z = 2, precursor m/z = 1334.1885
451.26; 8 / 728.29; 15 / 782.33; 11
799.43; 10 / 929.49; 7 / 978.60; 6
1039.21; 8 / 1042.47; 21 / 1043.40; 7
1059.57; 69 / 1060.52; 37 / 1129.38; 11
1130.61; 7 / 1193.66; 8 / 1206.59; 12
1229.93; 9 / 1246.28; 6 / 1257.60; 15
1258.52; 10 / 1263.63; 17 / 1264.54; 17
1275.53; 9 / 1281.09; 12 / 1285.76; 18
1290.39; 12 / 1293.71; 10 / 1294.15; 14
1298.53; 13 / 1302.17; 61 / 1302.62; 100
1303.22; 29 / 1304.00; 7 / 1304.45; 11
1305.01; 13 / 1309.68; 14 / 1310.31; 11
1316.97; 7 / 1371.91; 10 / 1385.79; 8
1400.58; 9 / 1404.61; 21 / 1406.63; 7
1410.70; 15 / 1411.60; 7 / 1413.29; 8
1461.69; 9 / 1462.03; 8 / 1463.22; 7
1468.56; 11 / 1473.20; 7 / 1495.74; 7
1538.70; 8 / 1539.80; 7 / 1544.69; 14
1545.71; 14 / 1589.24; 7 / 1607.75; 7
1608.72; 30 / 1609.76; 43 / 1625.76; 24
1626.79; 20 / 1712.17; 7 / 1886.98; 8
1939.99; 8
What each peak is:
451.26	y1 +K(tmtpro)
728.29	y3 +NY
799.43	y4 +A
1059.57	y6 +PY
1206.59	y7 +F
1263.63	y8 +G
1410.70	y9 +F
1538.70	y10 +Q
1625.76	y11 +S
782.33	b4
929.49	b5 +M(ox)
1042.47	b6 +I
1257.60	b8 +SQ
1404.61	b9 +F
1461.69	b10 +G
1608.72	b11 +F
1939.99	b14 +PYA
1607.75	y11-H2O
1043.40	b6 isotope
1060.52	y6 isotope
1258.52	b8 isotope
1411.60	y9 isotope
1539.80	y10 isotope
1626.79	y11 isotope
Best candidate: (tmtpro)-YSNIM(ox)ISQFGFPYANYK(tmtpro)
Confidence: near certain
Mass error: -2.8 ppm | Share of listed intensity explained: 40% | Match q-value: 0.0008

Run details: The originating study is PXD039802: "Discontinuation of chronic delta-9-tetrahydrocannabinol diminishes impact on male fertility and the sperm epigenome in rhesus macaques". Taxonomy: Macaca mulatta. Sample details: run type: fraction series; material: seminal fluid; mixed conditions: pre-THC, moderate THC, heavy THC and post-discontinuation samples plus pooled reference. The peptides come from proteins digested with trypsin. Instrument = Orbitrap Fusion. Fragment masses are of low resolution, good to about 0.5 m/z.